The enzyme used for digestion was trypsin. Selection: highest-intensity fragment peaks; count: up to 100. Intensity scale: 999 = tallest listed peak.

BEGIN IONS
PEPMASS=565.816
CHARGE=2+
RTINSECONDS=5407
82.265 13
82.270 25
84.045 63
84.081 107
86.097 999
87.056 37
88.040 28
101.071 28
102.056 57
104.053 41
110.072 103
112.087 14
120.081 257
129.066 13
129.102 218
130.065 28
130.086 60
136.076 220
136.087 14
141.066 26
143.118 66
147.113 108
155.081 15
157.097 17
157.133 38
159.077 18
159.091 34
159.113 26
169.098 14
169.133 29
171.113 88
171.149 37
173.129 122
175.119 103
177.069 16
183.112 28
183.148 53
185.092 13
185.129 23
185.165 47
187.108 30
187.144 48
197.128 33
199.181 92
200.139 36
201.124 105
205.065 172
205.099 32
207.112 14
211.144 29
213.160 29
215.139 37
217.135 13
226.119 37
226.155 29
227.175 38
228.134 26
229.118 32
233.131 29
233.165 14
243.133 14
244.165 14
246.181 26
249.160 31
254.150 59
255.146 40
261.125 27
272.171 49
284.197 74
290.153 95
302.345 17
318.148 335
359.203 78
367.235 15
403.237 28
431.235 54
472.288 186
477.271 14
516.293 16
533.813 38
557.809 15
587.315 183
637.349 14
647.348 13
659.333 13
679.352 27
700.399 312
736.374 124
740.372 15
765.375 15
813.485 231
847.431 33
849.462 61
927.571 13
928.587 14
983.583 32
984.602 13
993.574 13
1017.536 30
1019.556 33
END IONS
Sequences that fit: {"M[+15.9949]GLILDLSPR": "about even, 50%", "M[+15.9949]GLILDISPR": "about even, 50%"}
The sequence fits with Ile and with Leu.
Peak identities, taking the likeliest candidate: 175.119 y1 +R; 272.171 y2 +P; 359.203 y3 +S; 472.288 y4 +L; 587.315 y5 +D; 700.399 y6 +L; 813.485 y7 +I; 983.583 y9 +GL; 205.065 b2 +M[+15.9949]G; 318.148 b3 +L; 431.235 b4 +I; 255.146 y2-NH3; 141.066 b2-CH4SO; 254.150 b3-CH4SO; 367.235 b4-CH4SO; 177.069 a2; 290.153 a3; 403.237 a4; 533.813 precursor-CH4SO++; 143.118 int(GL-CO); 157.097 int(SP-CO); 171.113 int(GL); 173.129 int(LS-CO); 183.112 int(LS-H2O); 185.092 int(SP); 199.181 int(LI-CO); 201.124 int(LS); 227.175 int(LI); 229.118 int(LD); 284.197 int(GLI); 86.097 immonium L/I; 88.040 immonium D; 104.053 immonium M; 112.087 immonium R-NH3